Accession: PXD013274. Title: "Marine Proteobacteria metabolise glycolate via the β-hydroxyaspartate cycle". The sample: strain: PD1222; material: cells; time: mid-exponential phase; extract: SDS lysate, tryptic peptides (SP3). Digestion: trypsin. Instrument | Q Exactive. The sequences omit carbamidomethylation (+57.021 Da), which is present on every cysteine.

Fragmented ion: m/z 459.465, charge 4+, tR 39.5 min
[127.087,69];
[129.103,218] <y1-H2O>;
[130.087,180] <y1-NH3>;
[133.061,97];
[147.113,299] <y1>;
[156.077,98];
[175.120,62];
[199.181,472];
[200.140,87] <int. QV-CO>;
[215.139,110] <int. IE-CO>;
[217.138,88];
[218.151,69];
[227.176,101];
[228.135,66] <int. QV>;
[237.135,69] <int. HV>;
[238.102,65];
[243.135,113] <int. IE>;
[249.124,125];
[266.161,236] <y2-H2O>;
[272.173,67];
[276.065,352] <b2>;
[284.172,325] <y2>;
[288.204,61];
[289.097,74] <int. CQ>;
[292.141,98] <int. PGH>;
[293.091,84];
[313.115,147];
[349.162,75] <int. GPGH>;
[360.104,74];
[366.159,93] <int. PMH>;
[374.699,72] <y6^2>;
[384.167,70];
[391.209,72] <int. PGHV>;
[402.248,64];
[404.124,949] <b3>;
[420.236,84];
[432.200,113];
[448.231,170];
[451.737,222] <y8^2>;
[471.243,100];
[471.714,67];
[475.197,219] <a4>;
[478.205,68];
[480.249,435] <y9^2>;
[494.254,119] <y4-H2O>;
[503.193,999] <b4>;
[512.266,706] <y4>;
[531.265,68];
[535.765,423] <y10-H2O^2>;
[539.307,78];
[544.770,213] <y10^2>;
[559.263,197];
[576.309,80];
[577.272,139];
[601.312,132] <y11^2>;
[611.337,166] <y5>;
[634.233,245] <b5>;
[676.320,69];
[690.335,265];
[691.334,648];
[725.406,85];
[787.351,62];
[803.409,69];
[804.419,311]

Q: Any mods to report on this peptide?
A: The answer is no.

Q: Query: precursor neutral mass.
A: The calculation (m/z − 1.00728) × 4 returns 1833.831 Da.

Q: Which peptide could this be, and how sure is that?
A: DCQVMIEGPGHVPMHK
Reliability: 0.99
Other contenders: none close